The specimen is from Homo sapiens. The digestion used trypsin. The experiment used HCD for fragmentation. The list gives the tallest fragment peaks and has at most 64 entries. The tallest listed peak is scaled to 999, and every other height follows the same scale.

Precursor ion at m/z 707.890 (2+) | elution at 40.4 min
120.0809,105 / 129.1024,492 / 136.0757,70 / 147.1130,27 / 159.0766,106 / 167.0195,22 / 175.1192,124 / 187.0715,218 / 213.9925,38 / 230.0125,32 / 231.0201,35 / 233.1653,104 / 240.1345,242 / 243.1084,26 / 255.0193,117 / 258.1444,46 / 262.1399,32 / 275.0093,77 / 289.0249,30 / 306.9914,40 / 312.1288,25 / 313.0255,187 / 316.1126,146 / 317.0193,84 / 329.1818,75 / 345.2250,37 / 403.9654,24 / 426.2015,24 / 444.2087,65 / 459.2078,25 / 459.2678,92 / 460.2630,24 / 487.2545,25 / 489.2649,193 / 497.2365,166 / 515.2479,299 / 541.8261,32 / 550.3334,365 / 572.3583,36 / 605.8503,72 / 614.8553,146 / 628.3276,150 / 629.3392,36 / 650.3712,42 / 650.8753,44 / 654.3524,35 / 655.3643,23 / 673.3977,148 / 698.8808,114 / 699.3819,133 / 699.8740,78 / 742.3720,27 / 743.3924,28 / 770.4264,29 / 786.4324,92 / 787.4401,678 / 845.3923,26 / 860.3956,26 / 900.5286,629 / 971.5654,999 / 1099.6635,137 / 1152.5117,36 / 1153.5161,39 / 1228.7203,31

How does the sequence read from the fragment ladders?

At charge 2+, a precursor m/z of 707.890 gives a neutral mass of 1413.765 Da.

The y ladder begins at 19.018 (water plus a proton) and is read from the C-terminus:
y1 175.1192: +156.1014 = R
y3 345.2250: +170.1058 = a gap (could be A + V, or G + L/I, in either order)
y4 459.2678: +114.0428 = N
y5 572.3583: +113.0905 = L/I
y6 673.3977: +101.0394 = T
y7 787.4401: +114.0424 = N
y8 900.5286: +113.0885 = L/I
y9 971.5654: +71.0368 = A
y10 1099.6635: +128.0981 = K
y11 1228.7203: +129.0568 = E
Spacing between the final y ion and MH+: 186.05 = a gap (could be A + D, or E + G, in either order)

With a proton (1.007) as the starting point, the b ladder from the N-terminus reads:
b(n) 187.0715: +186.0642 = a gap (could be W, or A + D, or E + G, in either order)
b(n) 316.1126: +129.0411 = E
b(n) 444.2087: +128.0961 = K
b(n) 515.2479: +71.0392 = A
b(n) 628.3276: +113.0797 = L/I
b(n) 742.3720: +114.0444 = N

So far the sequence reads {186.0642}EKALNTLN{170.1058}R, with masses in place of the unread parts. Any L could be I.

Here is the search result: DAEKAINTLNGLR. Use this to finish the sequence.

DA accounts for the 186.0642 gap (calc. 186.064).
GL accounts for the 170.1058 gap (calc. 170.106).
Its calculated mass is 1413.758 Da, and the precursor gives 1413.765.

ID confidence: probable, 90%
Assignments:
159.08 → a2+
175.12 → y1+
187.07 → b2+
240.13 → int. EK-H2O
258.14 → int. EK
316.11 → b3+
329.18 → int. AEK
345.23 → y3+
426.20 → b4-H2O+
444.21 → b4+
459.27 → y4+
487.25 → a5+
497.24 → b5-H2O+
515.25 → b5+
541.83 → y10-NH3++
550.33 → y10++
572.36 → y5+
605.85 → y11-H2O++
614.86 → y11++
628.33 → b6+
650.37 → y12++
650.88 → y12++ 13C
673.40 → y6+
698.88 → p-H2O++
699.38 → p-NH3++
742.37 → b7+
770.43 → y7-NH3+
787.44 → y7+
900.53 → y8+
971.57 → y9+
1099.66 → y10+
1228.72 → y11+